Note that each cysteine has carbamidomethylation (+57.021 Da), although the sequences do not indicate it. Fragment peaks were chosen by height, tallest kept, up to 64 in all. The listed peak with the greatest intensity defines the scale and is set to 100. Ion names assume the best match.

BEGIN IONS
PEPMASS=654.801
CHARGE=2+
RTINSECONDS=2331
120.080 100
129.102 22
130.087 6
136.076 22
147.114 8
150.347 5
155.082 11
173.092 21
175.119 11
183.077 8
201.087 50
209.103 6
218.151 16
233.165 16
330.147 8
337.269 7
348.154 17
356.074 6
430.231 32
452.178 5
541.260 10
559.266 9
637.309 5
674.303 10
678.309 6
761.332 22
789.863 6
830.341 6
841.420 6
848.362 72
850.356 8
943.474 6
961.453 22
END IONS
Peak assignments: [(147.114, "y1"), (218.151, "y2"), (430.231, "y4"), (559.266, "y5"), (674.303, "y6"), (761.332, "y7"), (848.362, "y8"), (961.453, "y9"), (201.087, "b2"), (348.154, "b3"), (129.102, "y1-H2O"), (130.087, "y1-NH3"), (541.260, "y5-H2O"), (830.341, "y8-H2O"), (183.077, "b2-H2O"), (330.147, "b3-H2O"), (173.092, "a2"), (120.080, "imm. F")]
Likeliest peptide: EAFLSSDEPDAK
Confidence in the match: 0.99
Modifications: none | Calculated monoisotopic mass: 1307.5881 Da | Share of listed intensity explained: 78% | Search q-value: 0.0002 | Precursor neutral mass: 1307.587 Da

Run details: The digesting enzyme was trypsin. Instrument for these spectra: Q Exactive HF.